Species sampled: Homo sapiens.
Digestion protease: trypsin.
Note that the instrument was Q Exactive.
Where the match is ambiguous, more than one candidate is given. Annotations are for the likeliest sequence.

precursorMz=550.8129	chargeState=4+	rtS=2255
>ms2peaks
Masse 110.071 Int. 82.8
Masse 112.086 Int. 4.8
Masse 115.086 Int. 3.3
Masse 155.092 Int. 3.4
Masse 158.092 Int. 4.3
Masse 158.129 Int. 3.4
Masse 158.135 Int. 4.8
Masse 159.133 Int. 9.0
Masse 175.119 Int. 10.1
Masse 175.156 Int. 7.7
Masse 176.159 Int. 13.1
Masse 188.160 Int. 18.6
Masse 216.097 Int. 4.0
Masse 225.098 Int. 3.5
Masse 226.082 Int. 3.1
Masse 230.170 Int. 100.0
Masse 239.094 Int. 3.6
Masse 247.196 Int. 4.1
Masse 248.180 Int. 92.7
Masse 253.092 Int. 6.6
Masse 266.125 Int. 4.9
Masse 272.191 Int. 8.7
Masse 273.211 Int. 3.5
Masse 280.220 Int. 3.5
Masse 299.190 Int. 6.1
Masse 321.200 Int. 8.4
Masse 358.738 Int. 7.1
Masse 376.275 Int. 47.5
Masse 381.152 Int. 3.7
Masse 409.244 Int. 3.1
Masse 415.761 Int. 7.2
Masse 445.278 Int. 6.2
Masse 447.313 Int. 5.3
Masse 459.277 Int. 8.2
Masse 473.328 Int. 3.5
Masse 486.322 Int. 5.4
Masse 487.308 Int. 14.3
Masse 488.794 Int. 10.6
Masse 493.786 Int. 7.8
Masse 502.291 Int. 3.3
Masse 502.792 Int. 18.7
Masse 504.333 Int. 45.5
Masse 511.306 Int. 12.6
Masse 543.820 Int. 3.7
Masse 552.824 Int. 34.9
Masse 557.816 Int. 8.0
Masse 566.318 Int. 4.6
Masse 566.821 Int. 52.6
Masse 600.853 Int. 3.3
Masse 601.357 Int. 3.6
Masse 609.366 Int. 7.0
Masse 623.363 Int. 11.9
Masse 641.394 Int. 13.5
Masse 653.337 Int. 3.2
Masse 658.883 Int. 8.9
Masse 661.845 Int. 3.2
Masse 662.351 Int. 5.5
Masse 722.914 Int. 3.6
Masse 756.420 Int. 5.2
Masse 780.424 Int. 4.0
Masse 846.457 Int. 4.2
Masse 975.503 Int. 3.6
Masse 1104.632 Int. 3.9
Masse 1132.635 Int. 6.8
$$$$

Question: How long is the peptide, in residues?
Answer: 13 amino acid residues.

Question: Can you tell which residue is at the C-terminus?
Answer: Residue: lysine (K).

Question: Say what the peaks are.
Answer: y1 +K(+229.16) (376.28); y2 +Q (504.33); y3 +H (641.39); y3^2+ (321.20); y4 +D (756.42); b2^2+ +(+229.16)-K(+229.16)E (358.74); b3^2+ +N (415.76); b4^2+ +S (459.28); b5^2+ +S (502.79); b6 +Q (1132.64); b6^2+ (566.82); b7^2+ +I (623.36); b8^2+ +A (658.88); b9^2+ +Q (722.91); b10^2+ +D (780.42); y2-H2O (486.32); y2-NH3 (487.31); b5-H2O^2+ (493.79); b6-H2O^2+ (557.82); int(SQ) (216.10); int(DH-CO) (225.10); int(DH) (253.09); int(HQ) (266.13); int(QDH) (381.15); H immonium (110.07); intact tag (230.17)

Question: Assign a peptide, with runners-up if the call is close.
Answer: (+229.16)-K(+229.16)ENSSQIAQDHQK(+229.16) (prob. 99%)

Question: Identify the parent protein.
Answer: Tyrosine-protein kinase BAZ1B (BAZ1B, Q9UIG0), residues 163 to 175.